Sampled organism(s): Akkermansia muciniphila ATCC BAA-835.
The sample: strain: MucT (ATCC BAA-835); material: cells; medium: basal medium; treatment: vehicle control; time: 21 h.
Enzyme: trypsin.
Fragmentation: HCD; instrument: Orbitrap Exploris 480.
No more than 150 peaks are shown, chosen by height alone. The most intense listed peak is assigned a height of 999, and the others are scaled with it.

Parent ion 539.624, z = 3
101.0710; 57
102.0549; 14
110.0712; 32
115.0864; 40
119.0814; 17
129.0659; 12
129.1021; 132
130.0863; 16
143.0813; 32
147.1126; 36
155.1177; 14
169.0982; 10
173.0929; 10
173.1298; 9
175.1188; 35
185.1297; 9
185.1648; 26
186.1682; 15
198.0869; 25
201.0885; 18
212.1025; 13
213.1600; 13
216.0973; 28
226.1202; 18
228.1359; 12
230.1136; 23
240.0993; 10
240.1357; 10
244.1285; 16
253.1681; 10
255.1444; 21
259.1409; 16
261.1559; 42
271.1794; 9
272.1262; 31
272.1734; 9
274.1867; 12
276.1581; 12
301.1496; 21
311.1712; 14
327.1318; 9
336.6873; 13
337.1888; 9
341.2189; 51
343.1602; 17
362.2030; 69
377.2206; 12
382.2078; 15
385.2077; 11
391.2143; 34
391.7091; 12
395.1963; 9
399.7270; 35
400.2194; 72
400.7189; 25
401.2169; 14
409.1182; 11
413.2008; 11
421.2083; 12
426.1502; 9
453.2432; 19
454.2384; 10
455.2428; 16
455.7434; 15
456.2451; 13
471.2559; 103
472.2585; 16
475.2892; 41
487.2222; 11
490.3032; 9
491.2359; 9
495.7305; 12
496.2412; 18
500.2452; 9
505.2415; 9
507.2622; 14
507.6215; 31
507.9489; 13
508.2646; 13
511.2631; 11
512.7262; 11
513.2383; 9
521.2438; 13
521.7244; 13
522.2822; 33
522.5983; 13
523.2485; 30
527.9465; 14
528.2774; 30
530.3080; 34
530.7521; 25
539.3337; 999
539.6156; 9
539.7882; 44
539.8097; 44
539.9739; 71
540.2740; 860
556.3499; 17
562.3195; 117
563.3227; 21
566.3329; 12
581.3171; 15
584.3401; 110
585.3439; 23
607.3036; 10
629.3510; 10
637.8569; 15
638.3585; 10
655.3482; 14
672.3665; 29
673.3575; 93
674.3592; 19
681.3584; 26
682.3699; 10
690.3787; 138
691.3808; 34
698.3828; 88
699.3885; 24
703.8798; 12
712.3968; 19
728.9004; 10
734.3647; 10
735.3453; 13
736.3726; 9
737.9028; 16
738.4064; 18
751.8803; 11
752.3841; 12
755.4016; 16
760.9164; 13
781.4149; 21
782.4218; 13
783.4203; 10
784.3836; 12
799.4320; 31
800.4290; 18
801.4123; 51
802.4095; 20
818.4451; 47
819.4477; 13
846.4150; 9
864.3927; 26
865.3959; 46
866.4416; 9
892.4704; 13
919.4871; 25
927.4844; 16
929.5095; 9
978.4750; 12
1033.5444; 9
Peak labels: [(147.1126, "y1 +K"), (261.1559, "y2 +N"), (362.2030, "y3 +T"), (475.2892, "y4 +L"), (562.3195, "y5 +S"), (690.3787, "y6 +Q"), (919.4871, "y8 +TQ"), (271.1794, "b3 +KAA"), (400.2194, "b4 +E"), (471.2559, "b5 +A"), (584.3401, "b6 +L"), (698.3828, "b7 +N"), (799.4320, "b8 +T"), (927.4844, "b9 +Q"), (528.2774, "b10++ +Q"), (129.1021, "y1-H2O"), (130.0863, "y1-NH3"), (244.1285, "y2-NH3"), (173.0929, "y3-NH3++"), (672.3665, "y6-H2O"), (673.3575, "y6-NH3"), (336.6873, "y6-H2O++"), (801.4123, "y7-NH3"), (736.3726, "y14-NH3++"), (253.1681, "b3-H2O"), (382.2078, "b4-H2O"), (453.2432, "b5-H2O"), (566.3329, "b6-H2O"), (681.3584, "b7-NH3"), (781.4149, "b8-H2O"), (391.2143, "b8-H2O++"), (391.7091, "b8-NH3++"), (455.2428, "b9-H2O++"), (115.0864, "internal-AA-CO"), (143.0813, "internal-AA"), (185.1297, "internal-AL"), (198.0869, "internal-NT-H2O"), (201.0885, "internal-AE"), (212.1025, "internal-TQ-H2O"), (216.0973, "internal-NT"), (228.1359, "internal-LN"), (230.1136, "internal-TQ"), (272.1262, "internal-AAE"), (343.1602, "internal-AAEA"), (385.2077, "internal-AEAL"), (101.0710, "Imm-Q"), (102.0549, "Imm-E"), (337.1888, "y6-H2O++ iso1"), (455.7434, "b9-H2O++ iso1"), (456.2451, "b9-H2O++ iso2"), (472.2585, "b5 iso1"), (563.3227, "y5 iso1"), (585.3439, "b6 iso1"), (674.3592, "y6-NH3 iso1"), (691.3808, "y6 iso1"), (699.3885, "b7 iso1"), (782.4218, "b8-H2O iso1"), (783.4203, "b8-H2O iso2"), (800.4290, "b8 iso1"), (802.4095, "y7-NH3 iso1")]
Match: KAAEALNTQQSLTNK (99%)
Modifications: none; Theoretical neutral mass: 1615.8529 Da; Share of listed intensity explained: 38%; Bond coverage: 12 of 14; Stretches of unproven order: K1-A3